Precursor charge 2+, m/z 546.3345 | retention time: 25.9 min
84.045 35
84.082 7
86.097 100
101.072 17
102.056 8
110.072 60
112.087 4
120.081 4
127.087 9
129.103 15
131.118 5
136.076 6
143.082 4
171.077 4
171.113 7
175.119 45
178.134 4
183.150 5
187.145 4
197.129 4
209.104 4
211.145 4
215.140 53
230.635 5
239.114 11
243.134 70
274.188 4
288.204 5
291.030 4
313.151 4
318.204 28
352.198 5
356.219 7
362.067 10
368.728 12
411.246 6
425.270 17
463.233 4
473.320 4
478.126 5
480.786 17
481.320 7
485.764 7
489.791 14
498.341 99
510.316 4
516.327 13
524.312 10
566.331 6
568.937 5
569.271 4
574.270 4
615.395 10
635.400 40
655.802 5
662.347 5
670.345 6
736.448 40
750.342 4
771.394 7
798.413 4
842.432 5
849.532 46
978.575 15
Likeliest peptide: IELTHPLIR, 0.50; else IELTHPLLR, 0.50
Measured neutral mass: 1090.654 Da
Ions assigned, assuming the first:
84.045  E-H2O immonium
86.097  L/I immonium
102.056  E immonium
110.072  H immonium
112.087  R-NH3 immonium
175.119  y(1)
183.150  internal PL-CO
211.145  internal PL
215.140  a(2)
239.114  internal TH
243.134  b(2)
288.204  y(2)
318.204  y(5)²⁺
352.198  internal LTH
356.219  b(3)
368.728  y(6)²⁺
425.270  y(7)²⁺
480.786  y(8)-H2O²⁺
489.791  y(8)²⁺
498.341  y(4)
635.400  y(5)
736.448  y(6)
849.532  y(7)
978.575  y(8)

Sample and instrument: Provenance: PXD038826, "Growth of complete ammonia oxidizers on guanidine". Species sampled: Candidatus Nitrospira inopinata. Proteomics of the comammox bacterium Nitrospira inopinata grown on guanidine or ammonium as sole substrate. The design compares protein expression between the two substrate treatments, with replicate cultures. The digest was prepared with trypsin. Spectra were acquired by HCD fragmentation; the instrument was Q Exactive HF.